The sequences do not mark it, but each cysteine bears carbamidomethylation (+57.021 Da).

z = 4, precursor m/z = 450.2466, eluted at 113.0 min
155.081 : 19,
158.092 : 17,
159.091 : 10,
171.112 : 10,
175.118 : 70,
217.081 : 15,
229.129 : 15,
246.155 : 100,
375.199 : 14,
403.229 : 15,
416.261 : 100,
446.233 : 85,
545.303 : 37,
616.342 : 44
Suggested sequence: GPFDARPKDDIGLGIAR - 0.90
Modified residues: none; Molecular formula: C79H128N24O24; Precursor mass error: +2.2 ppm; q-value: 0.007; Precursor neutral mass: 1796.957 Da; Order taken from the database: G1-P2, F3-L13, G14-I15
Interpreted peaks: 175.118 y(1), 246.155 y(2), 416.261 y(4), 155.081 b(2), 158.092 y(1)-NH3, 229.129 y(2)-NH3, 171.112 int(IG)
Likely interfering peptide: DEQAFAAAVAEAR (3+, m/z 450.22): 375.199 y(3), 446.233 y(4), 545.303 y(5), 616.342 y(6)

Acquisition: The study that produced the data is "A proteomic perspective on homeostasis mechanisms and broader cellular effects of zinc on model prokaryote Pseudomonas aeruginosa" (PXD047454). The sample was obtained from Pseudomonas aeruginosa PAO1. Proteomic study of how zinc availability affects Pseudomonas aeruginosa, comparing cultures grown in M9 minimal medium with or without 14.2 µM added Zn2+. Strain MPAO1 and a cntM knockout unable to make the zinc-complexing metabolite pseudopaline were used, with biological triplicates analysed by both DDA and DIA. Experimental condition: material: cells; medium: M9 minimal medium; time: 16 h (mid-log phase). Proteins were subjected to digestion with trypsin. Source instrument: Q Exactive.